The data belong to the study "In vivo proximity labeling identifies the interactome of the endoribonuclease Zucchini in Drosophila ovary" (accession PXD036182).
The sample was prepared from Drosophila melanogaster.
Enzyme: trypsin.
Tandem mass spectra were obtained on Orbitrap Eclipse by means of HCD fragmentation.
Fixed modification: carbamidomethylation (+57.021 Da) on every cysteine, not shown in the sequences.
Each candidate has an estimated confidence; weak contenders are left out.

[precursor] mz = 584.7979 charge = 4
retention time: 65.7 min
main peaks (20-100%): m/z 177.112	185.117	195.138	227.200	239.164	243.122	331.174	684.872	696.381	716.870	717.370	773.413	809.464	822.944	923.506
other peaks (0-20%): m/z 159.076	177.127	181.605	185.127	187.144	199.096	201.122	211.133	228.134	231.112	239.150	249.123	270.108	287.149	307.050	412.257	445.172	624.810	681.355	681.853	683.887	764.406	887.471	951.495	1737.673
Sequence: GTEFEGAVIALFHLM(+15.99)ATRNDK (prob. 0.90)
Modified residues: oxidation on M15
Calculated monoisotopic mass: 2335.1631 Da
Precursor mass error: -0.2 ppm
Bond coverage: 7 of 20
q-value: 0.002
Stretches of unproven order: G1-T2, E3-F4, E5-A7, F12-K21
Peaks accounted for: y10^2 = 624.81; y11^2 = 681.36; y12^2 = 716.87; y13^2 = 773.41; y14^2 = 822.94; y17^2 = 951.50; b2 = 159.08; y12-CH4SO^2 = 684.87; y13-H2O^2 = 764.41; b3-H2O = 270.11; y11^2 M+1 = 681.85; y12^2 M+1 = 717.37